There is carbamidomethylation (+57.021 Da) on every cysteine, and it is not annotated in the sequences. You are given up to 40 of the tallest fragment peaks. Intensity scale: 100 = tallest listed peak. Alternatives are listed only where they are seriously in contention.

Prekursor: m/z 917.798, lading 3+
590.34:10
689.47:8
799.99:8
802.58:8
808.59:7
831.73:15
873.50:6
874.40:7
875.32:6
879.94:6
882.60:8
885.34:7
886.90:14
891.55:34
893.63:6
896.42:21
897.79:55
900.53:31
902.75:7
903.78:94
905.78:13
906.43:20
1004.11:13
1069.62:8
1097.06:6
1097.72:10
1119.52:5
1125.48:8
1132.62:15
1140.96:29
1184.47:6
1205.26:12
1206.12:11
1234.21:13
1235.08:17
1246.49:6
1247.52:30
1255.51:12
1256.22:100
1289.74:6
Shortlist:
1. LQTESGEFSR(+0.98)QLDEKEALVSQLSR: more likely than not
2. LQTESGEFSRQ(+0.98)LDEKEALVSQLSR: less likely
Taxon: Mus musculus
Explained peaks (first sequence):
m/z 1140.96: y20²⁺
m/z 886.90: y15²⁺
m/z 1004.11: y17²⁺
m/z 1205.26: y21²⁺
m/z 1255.51: y22²⁺
m/z 590.34: y5
m/z 689.47: y6
m/z 802.58: y7
m/z 1125.48: b20²⁺
m/z 808.59: y14²⁺
m/z 1097.06: y19²⁺
m/z 873.50: y8
m/z 1119.52: b10-NH3

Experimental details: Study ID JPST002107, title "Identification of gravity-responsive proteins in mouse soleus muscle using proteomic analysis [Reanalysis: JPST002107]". Source organism: Mus musculus. Digestion was done with trypsin. Instrument of acquisition: LTQ Orbitrap Elite. Fragment m/z values are accurate only to about 0.5.